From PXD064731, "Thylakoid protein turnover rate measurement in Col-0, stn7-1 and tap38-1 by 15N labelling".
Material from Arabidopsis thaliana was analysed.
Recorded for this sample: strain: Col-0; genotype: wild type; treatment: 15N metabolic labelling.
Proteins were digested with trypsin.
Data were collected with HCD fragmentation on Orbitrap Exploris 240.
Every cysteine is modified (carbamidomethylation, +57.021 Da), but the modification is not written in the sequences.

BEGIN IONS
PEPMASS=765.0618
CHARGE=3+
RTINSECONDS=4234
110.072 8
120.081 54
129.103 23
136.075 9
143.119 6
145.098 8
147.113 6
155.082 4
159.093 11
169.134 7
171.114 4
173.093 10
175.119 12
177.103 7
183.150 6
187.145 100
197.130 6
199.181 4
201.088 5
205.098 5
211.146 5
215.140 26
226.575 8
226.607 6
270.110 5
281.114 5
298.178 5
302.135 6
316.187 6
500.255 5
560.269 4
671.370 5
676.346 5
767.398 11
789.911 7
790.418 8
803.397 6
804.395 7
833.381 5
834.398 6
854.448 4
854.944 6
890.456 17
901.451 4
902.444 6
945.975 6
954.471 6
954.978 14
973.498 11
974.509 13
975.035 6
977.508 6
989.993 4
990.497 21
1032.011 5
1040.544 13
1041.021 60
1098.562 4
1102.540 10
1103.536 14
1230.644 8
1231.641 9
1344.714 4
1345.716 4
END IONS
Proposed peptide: TLTAEAESFLKEGIQ[+0.9840]EQLER (confidence 50%); alternatively TLTAEAESFLKEGIQEQ[+0.9840]LER (confidence 40%); alternatively other (confidence 10%)
Neutral mass: 2292.164 Da
Identified fragments (best match):
imm. F: 120.081
y1: 175.119
a2: 187.145
b2-H2O: 197.130
b2: 215.140
b3-H2O: 298.178
int TAE: 302.135
b3: 316.187
y6: 803.397
y8: 973.498
y8 iso1: 974.509
y9: 1102.540
y10: 1230.644
y10 iso1: 1231.641